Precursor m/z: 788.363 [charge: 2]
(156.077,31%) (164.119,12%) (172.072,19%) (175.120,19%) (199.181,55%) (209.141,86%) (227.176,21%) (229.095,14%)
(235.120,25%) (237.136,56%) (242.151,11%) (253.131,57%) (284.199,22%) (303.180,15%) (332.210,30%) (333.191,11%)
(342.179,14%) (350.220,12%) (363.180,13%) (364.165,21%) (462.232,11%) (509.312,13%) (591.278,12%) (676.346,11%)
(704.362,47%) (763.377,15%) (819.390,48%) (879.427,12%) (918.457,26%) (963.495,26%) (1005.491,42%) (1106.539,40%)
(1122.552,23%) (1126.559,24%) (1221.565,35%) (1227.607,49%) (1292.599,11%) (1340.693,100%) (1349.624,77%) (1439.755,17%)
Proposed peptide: NGGETSEMYLIQPH
P(correct): 0.60
Neutral mass: 1574.711 Da
Labelled peaks:
156.077,y1
253.131,y2
172.072,b2
229.095,b3
235.120,y2-H2O
363.180,y3-H2O
364.165,y3-NH3

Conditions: Taxon: Zalophus californianus. The sample: material: cerebrospinal fluid; setting: stranded animals in rehabilitation, collected post-mortem. Digested with trypsin. The instrument was Orbitrap Fusion Lumos.